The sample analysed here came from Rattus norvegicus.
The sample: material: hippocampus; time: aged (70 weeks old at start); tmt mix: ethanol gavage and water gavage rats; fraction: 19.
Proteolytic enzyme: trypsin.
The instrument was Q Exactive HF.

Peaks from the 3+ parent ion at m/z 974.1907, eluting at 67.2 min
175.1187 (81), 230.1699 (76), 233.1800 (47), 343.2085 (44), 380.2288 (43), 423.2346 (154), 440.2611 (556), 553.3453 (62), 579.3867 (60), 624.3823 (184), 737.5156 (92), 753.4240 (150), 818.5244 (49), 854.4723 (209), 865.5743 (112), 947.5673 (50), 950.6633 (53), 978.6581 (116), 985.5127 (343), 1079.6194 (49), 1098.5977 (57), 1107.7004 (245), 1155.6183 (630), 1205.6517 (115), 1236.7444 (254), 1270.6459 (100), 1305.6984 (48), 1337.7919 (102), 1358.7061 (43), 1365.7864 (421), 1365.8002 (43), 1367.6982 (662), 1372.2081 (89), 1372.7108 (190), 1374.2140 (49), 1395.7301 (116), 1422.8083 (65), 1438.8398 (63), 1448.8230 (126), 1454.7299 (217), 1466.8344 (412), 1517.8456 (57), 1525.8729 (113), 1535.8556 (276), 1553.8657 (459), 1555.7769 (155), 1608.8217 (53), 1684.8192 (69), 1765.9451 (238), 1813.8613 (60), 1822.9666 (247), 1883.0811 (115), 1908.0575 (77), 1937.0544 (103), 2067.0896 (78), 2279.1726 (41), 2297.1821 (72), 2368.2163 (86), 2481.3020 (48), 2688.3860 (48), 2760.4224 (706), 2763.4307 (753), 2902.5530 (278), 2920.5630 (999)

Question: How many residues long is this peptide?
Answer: It contains 21 residues.

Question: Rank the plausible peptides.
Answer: (+304.21)-K(+304.21)QLEEETSPDGIMTEALPPAR (99%)

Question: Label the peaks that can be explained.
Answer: 175.12 y1, 343.21 y3, 440.26 y4, 553.35 y5, 624.38 y6, 753.42 y7, 854.47 y8, 985.51 y9, 1098.60 y10, 1155.62 y11, 1270.65 y12, 1367.70 y13, 1454.73 y14, 1555.78 y15, 1684.82 y16, 1813.86 y17, 737.52 b1, 865.57 b2, 978.66 b3, 1107.70 b4, 1236.74 b5, 1365.79 b6, 1466.83 b7, 1553.87 b8, 1765.95 b10, 1822.97 b11, 2067.09 b13, 2297.18 b15, 2368.22 b16, 2481.30 b17, 423.23 y4-NH3, 1448.82 b7-H2O, 1535.86 b8-H2O, 2279.17 b15-H2O, 950.66 a3, 1337.79 a6, 1438.84 a7, 1525.87 a8, 2920.56 prec